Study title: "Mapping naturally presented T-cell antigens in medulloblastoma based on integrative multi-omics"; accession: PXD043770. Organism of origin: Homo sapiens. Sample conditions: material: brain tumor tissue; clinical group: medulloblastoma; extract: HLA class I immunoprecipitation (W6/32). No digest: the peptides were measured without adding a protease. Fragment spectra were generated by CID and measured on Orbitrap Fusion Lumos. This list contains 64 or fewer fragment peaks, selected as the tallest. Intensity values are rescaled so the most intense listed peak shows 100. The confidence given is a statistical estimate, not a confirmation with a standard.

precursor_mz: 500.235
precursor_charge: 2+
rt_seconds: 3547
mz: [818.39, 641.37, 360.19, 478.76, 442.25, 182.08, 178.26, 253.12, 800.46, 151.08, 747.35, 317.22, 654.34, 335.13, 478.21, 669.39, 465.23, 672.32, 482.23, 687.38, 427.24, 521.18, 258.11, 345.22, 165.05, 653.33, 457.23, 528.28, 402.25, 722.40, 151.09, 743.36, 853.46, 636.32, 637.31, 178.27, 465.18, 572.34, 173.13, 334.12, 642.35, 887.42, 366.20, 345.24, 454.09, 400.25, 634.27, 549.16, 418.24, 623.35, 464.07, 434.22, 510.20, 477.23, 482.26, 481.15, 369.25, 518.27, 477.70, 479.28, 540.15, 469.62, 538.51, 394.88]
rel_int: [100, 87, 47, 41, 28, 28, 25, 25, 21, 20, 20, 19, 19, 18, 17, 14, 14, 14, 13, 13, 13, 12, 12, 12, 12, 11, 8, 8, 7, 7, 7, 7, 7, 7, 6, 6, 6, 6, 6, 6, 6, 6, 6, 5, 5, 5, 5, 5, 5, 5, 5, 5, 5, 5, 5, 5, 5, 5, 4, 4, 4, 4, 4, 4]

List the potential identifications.
ATMCNLLAY
Probability: 0.99
Also possible: none

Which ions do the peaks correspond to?
818.39: b8; 182.08: y1; 253.12: y2; 747.35: b7; 521.18: b5; 366.20: y3; 634.27: b6; 479.28: y4
Looks chimeric with: ALM[Oxidation]PVLNQV (2+, m/z 500.78): 360.19: y3; 528.28: b5; 641.37: b6; 669.39: y6